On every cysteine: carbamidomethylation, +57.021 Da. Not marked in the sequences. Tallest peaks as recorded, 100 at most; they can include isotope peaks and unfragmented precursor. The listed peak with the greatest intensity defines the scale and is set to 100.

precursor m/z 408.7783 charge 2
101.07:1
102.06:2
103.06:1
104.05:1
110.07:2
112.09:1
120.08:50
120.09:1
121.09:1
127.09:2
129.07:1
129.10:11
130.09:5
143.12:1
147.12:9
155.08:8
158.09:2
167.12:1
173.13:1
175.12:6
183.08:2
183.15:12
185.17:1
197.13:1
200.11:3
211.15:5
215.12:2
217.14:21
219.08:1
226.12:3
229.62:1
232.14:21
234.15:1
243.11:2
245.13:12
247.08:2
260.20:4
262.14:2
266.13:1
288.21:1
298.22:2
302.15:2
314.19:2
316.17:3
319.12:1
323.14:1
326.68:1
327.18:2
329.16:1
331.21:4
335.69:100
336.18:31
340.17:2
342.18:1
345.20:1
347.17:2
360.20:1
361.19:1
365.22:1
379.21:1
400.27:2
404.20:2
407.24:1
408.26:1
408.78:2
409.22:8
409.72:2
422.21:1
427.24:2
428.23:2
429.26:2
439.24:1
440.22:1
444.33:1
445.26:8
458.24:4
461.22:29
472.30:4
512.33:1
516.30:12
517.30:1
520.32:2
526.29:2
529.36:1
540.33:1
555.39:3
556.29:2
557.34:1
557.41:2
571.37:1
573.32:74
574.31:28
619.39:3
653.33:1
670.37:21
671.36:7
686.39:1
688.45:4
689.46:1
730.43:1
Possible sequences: unknown
Measured neutral mass: 815.542 Da

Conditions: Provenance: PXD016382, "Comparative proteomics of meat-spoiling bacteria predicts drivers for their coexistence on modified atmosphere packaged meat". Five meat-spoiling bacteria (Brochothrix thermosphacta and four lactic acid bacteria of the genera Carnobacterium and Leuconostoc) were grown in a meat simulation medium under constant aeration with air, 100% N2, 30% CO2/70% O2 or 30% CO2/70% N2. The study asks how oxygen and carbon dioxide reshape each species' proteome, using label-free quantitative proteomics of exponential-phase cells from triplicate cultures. Sample conditions: material: bacterial cells; medium: meat simulation medium; time: exponential growth phase. Digestion: trypsin. Instrument: Q Exactive HF-X; fragmentation: HCD.